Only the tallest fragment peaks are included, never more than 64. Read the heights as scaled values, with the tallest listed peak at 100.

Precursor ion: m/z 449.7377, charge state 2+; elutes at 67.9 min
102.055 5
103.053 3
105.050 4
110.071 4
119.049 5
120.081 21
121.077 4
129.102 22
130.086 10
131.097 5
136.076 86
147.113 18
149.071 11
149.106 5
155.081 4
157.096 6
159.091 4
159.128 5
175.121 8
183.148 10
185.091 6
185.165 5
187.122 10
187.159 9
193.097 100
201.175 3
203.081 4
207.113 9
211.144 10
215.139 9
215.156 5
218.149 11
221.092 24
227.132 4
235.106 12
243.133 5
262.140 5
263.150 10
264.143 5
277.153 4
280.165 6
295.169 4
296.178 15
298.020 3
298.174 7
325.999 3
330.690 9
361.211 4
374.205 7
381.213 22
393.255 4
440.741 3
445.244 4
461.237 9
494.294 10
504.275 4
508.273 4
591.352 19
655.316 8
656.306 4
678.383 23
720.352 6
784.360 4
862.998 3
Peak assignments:
mz,ion
147.11,y1 +K
218.15,y2 +A
381.21,y3 +Y
494.29,y4 +I
591.35,y5 +P
296.18,y5^2
678.38,y6 +S
221.09,b2 +GY
129.10,y1-18
130.09,y1-17
330.69,y6-18^2
203.08,b2-18
193.10,a2
157.10,internal SP-28
183.15,internal PI-28
185.09,internal SP
207.11,internal YA-28
211.14,internal PI
235.11,internal YA
277.15,internal IY
280.17,internal SPI-18
298.17,internal SPI
374.21,internal PIY
445.24,internal PIYA
461.24,internal YSPI
136.08,immonium Y
Best candidate: GYSPIYAK, 0.99
Monoisotopic mass: 897.4596 Da; Neutral mass: 897.461 Da; Order not shown by the fragments: G1-Y2

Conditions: Species sampled: Physcomitrium patens. Proteolytic enzyme: trypsin. MS instrument: Q Exactive | fragmentation: HCD.